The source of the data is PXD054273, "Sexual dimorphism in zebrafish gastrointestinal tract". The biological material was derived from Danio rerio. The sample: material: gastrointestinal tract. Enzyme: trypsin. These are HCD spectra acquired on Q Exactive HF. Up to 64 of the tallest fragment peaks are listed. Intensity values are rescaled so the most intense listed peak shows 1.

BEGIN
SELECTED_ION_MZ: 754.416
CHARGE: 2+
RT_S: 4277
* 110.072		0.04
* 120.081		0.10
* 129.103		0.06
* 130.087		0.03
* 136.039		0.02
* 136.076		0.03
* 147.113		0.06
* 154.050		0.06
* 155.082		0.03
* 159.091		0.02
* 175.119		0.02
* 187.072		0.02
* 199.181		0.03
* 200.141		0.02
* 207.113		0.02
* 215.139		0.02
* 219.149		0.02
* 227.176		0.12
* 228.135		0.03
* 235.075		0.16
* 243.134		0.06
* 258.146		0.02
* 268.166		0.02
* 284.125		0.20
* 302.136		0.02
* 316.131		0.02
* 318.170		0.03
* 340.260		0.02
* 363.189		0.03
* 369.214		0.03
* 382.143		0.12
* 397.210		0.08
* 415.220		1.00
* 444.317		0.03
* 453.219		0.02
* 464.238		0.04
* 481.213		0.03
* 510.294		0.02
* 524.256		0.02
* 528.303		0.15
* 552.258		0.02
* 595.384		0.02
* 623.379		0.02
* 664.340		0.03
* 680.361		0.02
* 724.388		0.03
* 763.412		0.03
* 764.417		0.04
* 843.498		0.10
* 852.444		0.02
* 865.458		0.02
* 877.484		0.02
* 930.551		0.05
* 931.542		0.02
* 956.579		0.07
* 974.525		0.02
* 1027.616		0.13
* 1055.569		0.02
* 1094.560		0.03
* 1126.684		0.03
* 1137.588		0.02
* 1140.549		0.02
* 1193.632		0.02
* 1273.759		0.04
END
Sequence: SM[+15.9949]FVALGNDIALIK
Confidence in the match: 0.99
Modified residues: oxidation on M2
Elemental formula: C68H114N16O20S
Monoisotopic mass: 1506.8116 Da
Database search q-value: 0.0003
Specificity: one end was not made by the enzyme
Peak labels: 120.081 [Imm-F], 129.103 [y1-H2O], 130.087 [y1-NH3], 147.113 [y1], 235.075 [b2], 382.143 [b3], 444.317 [y4], 453.219 [a4], 481.213 [b4], 843.498 [y8], 956.579 [y9], 1027.616 [y10], 1126.684 [y11], 1273.759 [y12]